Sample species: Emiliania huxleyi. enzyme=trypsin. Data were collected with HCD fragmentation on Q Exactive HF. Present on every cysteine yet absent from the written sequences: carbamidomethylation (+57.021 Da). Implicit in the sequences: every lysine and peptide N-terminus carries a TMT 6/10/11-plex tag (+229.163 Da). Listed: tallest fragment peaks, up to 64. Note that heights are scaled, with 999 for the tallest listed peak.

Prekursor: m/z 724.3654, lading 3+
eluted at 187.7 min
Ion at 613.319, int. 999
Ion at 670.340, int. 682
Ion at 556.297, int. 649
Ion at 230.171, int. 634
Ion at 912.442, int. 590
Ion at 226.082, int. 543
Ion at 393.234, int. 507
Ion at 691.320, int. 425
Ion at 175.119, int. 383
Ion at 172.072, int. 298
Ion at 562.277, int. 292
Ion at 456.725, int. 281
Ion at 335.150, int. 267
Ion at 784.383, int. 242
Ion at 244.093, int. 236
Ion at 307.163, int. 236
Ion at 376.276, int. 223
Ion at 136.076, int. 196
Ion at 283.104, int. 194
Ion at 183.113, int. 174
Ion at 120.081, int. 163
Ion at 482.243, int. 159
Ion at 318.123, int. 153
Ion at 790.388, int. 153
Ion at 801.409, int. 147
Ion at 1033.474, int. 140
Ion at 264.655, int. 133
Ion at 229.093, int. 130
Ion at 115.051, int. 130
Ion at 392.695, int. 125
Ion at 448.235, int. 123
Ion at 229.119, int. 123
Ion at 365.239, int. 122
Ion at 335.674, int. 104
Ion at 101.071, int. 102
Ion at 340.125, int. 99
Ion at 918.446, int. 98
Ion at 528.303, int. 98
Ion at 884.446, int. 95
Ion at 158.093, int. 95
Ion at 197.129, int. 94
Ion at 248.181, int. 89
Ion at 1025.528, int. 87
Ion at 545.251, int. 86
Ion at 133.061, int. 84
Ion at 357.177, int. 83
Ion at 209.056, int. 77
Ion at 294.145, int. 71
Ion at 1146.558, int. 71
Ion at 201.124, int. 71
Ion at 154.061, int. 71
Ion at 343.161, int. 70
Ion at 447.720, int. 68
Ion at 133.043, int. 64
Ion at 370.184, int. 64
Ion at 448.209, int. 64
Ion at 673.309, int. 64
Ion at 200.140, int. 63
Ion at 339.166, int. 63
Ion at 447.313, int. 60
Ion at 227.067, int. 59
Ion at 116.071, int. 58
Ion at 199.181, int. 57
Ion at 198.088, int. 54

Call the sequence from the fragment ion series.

For the precursor at m/z 724.3654 in charge state 3+, the neutral mass is 2170.074 Da.

With water plus a proton (19.018) as the starting point, the y ladder from the C-terminus reads:
y1 175.119: +156.101 = R
y2 335.150: +160.031 = C(+57.02)
y3 448.235: +113.085 = L/I
y4 562.277: +114.042 = N
y5 691.320: +129.043 = E
y6 790.388: +99.068 = V
y7 918.446: +128.058 = Q
y8 1033.474: +115.028 = D
y9 1146.558: +113.084 = L/I
From the last y ion to the intact peptide (MH+): 1024.52 = a gap, not read here

b ions: N-terminus first, starting mass one proton (1.007):
b1 393.234: +392.227 = Y with the terminal +229.16
b2 556.297: +163.063 = Y
b3 613.319: +57.022 = G
b4 670.340: +57.021 = G
b5 784.383: +114.043 = N
b6 912.442: +128.059 = Q
b7 1025.528: +113.086 = L/I

The matched sequence, YYGGNQIIDQVENLCR, has a theoretical mass of 2170.068 Da. The mass differences alone cannot distinguish L from I.

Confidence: 99%
Annotated peaks: imm. Q 101.07, int GG 115.05, imm. C(cam) 133.04, imm. Y 136.08, y_1-NH3 158.09, int GN 172.07, y_1 175.12, int ID-CO 201.12, int GGN 229.09, int ID 229.12, intact tag 230.17, int DQ 244.09, y_2-NH3 318.12, y_2 335.15, int DQV 343.16, int IDQ 357.18, a_1 365.24, b_1 393.23, y_3 448.24, a_2 528.30, y_4-NH3 545.25, b_2 556.30, y_4 562.28, b_3 613.32, b_4 670.34, y_5-H2O 673.31, y_5 691.32, b_5 784.38, y_6 790.39, a_6 884.45, b_6 912.44, y_7 918.45, b_7 1025.53, y_8 1033.47, y_9 1146.56